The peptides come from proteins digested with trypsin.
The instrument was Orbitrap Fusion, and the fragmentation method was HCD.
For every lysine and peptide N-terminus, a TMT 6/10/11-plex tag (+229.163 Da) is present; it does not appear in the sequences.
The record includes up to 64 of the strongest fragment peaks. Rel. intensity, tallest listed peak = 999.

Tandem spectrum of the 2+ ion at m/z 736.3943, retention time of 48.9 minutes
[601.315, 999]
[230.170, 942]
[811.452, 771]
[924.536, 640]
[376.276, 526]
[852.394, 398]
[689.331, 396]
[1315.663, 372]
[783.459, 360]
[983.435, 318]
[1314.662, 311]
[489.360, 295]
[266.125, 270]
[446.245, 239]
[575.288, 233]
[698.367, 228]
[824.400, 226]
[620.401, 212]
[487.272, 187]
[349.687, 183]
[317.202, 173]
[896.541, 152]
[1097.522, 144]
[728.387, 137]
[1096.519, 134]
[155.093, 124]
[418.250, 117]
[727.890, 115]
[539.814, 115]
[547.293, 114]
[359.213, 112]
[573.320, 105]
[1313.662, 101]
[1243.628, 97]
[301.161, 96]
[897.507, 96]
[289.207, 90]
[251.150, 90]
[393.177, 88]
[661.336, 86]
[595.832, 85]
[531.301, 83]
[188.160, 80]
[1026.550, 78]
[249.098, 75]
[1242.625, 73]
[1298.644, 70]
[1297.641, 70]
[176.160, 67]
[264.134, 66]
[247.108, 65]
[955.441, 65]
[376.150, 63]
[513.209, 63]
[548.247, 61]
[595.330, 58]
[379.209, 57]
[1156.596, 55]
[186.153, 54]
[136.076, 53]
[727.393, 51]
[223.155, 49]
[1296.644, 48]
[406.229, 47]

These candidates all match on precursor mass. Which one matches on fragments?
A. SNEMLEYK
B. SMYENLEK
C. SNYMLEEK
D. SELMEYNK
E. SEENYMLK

E.

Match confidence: 0.99
Fragment matches: 136.08: immonium Y, 230.17: tag ion, 289.21: a(1), 317.20: b(1), 376.28: y(1), 418.25: a(2), 446.25: b(2), 489.36: y(2), 547.29: a(3), 575.29: b(3), 620.40: y(3), 661.34: a(4), 689.33: b(4), 727.39: precursor-H2O^2+, 727.89: precursor-NH3^2+, 728.39: precursor-NH3^2+ iso1, 783.46: y(4), 824.40: a(5), 852.39: b(5), 897.51: y(5), 955.44: a(6), 983.44: b(6), 1026.55: y(6), 1096.52: b(7), 1097.52: b(7) iso1